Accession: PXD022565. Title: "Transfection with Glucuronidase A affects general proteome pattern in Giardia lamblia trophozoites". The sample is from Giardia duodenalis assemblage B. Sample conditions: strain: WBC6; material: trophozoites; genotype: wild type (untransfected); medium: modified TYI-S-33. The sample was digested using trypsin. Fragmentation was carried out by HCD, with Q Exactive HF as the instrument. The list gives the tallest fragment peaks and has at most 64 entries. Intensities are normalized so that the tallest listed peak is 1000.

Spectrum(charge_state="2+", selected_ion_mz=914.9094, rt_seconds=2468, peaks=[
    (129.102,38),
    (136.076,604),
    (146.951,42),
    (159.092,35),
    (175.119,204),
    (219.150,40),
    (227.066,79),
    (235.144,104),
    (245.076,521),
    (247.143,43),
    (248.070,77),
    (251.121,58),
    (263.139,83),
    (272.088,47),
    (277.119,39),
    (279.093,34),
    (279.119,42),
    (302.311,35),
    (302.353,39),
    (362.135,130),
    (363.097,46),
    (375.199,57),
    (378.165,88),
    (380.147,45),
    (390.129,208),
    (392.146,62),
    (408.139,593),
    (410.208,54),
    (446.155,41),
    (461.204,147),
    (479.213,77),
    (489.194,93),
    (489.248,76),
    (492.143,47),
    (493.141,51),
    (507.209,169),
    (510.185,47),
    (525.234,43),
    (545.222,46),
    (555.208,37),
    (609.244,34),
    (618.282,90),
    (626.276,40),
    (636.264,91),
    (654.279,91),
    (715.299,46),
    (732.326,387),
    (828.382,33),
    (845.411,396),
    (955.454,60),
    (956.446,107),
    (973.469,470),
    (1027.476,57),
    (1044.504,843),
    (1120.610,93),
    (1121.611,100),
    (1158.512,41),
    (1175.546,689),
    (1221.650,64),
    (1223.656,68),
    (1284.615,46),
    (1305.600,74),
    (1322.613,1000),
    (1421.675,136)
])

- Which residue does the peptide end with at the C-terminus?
  Arginine [R].

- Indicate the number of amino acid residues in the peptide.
  The peptide is 15 residues long.

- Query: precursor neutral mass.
  That works out to 1827.804 Da: (m/z − 1.00728) × 2.

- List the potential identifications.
  EDYVFMAQLNENAER (99%)

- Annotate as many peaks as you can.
  136.076 immonium Y | 175.119 y1 | 219.150 int(VF-CO) | 227.066 b2-H2O | 235.144 int(YV-CO) | 245.076 b2 | 247.143 int(VF) | 263.139 int(YV) | 375.199 y3 | 378.165 int(DYV) | 380.147 a3 | 390.129 b3-H2O | 408.139 b3 | 410.208 int(YVF) | 479.213 a4 | 489.194 b4-H2O | 507.209 b4 | 525.234 int(DYVF) | 618.282 y5 | 636.264 b5-H2O | 654.279 b5 | 715.299 y6-NH3 | 732.326 y6 | 828.382 y7-NH3 | 845.411 y7 | 955.454 y8-H2O | 956.446 y8-NH3 | 973.469 y8 | 1027.476 y9-NH3 | 1044.504 y9 | 1158.512 y10-NH3 | 1175.546 y10 | 1322.613 y11 | 1421.675 y12

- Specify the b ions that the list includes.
  b2, b3, b4 and b5.

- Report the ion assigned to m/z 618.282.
  m/z 618.282 is labelled y5, which refers to the last 5 residues (ENAER), charge 1+.